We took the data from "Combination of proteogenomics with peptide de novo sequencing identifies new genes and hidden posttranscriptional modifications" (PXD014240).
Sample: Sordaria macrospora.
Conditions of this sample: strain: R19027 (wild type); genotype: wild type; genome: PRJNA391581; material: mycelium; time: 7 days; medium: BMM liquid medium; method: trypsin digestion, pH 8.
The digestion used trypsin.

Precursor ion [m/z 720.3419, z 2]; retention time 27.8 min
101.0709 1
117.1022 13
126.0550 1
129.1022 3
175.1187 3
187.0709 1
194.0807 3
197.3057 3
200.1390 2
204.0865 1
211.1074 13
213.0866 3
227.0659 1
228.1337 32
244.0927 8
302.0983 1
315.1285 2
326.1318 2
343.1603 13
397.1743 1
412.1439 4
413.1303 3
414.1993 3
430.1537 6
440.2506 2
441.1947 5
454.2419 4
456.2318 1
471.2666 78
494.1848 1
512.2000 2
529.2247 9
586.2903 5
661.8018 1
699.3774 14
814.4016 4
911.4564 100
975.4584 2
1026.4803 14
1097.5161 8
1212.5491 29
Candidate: VQDADPDLDPAQR
Chance of being right: 0.99
Error: +0.3 ppm; Intensity explained: 91%; Bond coverage: 9 of 12; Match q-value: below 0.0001
Peak annotations: immonium Q = 101.0709, y1 = 175.1187, int(DA) = 187.0709, a2 = 200.1390, b2-17 = 211.1074, int(DP) = 213.0866, b2 = 228.1337, int(QD) = 244.0927, int(DAD) = 302.0983, int(QDA) = 315.1285, b3-17 = 326.1318, b3 = 343.1603, b4-17 = 397.1743, b4 = 414.1993, int(QDAD) = 430.1537, int(DPDL) = 441.1947, y4-17 = 454.2419, y8^2+ = 456.2318, y4 = 471.2666, b5-17 = 512.2000, b5 = 529.2247, y5 = 586.2903, y12-18^2+ = 661.8018, y6 = 699.3774, y7 = 814.4016, y8 = 911.4564, y9 = 1026.4803, y10 = 1097.5161, y11 = 1212.5491